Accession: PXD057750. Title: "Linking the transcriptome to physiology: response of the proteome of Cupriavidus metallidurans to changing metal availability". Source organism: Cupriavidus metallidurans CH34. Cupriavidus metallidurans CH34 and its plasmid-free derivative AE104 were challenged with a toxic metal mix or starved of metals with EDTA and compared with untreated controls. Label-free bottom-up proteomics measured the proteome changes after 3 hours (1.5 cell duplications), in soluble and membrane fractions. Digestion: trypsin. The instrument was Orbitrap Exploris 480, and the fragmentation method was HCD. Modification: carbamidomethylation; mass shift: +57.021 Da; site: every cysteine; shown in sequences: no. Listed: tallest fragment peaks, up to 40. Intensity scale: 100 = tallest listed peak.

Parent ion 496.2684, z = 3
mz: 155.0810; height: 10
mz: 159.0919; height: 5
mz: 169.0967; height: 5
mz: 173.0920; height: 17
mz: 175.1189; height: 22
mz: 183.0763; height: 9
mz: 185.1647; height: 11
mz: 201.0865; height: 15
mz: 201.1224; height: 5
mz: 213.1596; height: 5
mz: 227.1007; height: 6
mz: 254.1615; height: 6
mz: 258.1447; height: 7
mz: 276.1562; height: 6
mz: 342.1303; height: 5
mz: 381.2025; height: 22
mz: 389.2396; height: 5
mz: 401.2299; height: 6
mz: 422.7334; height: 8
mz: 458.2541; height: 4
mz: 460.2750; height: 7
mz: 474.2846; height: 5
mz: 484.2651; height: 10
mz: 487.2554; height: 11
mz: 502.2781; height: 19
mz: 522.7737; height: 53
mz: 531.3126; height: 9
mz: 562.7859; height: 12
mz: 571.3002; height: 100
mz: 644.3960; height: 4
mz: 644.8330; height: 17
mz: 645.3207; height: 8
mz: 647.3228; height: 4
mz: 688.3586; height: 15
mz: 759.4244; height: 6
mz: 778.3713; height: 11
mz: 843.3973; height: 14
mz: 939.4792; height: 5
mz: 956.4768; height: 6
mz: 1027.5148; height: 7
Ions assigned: 502.2781 is b4, 843.3973 is b7, 484.2651 is b4-H2O, 531.3126 is y5, 1027.5148 is b9, 258.1447 is y2-H2O, 460.2750 is y4, 401.2299 is b3, 276.1562 is y2, 759.4244 is y7, 956.4768 is b8, 254.1615 is b2, 474.2846 is a4, 389.2396 is y3, 342.1303 is int(PED), 201.1224 is b3 2+, 644.3960 is y6
Putative peptide: RPFTPEDLAAIEK [secure, 99%]
PTMs: none | Molecular formula: C67H107N17O21 | Calculated monoisotopic mass: 1485.7827 Da | Share of listed intensity explained: 25% | Backbone bonds with an ion: 9 of 12 | Protein: Threonine--tRNA ligase (thrS, Q1LP80) | Taxon: Cupriavidus metallidurans | Order not fixed by the main ion series: R1-P2, P5-E6, E12-K13